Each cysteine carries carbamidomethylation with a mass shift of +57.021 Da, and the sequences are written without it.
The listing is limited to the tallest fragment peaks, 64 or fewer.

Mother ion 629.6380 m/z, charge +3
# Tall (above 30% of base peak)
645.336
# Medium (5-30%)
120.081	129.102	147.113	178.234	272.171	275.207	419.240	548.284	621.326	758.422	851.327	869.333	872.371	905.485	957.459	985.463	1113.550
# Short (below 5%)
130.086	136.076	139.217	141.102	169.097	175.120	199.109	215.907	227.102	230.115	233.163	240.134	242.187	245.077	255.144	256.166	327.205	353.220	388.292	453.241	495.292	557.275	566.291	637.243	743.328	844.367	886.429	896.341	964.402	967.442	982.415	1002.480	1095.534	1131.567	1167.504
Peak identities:
175.120	y1+ +R
272.171	y2+ +P
419.240	y3+ +F
548.284	y4+ +E
645.336	y5+ +P
758.422	y6+ +L
905.485	y7+ +F
453.241	y7++
869.333	b7+
982.415	b8+ +I
255.144	y2-NH3+
851.327	b7-H2O+
964.402	b8-H2O+
199.109	PE-CO internal
227.102	PE internal
230.115	TQ internal
245.077	DE internal
120.081	imm(F)
136.076	imm(Y)
Plausible peptides:
1. MTQTYDEIFLPEFPR (prob. 0.99)
PTMs: none
Formula: C87H127N19O26S
Calculated monoisotopic mass: 1885.8920 Da
Mass error: +0.1 ppm
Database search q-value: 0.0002
Protein: Midasin (LOC113494871, A0A7E5VLK3)
Location: 1950-1964
Protein's organism: Trichoplusia ni
Residues whose order the peaks leave open: M1-E7

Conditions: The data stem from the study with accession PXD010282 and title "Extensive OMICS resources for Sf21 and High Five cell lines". The study's record names Spodoptera frugiperda and Trichoplusia ni. Conditions of this sample: strain: High Five; material: cells; extract: tryptic peptides, high pH reversed-phase prefractionated; method: MaxQuant Andromeda peak list, HCD FTMS. Proteolysis: trypsin. Fragments with a clear isotope pattern were recalculated as singly charged ions.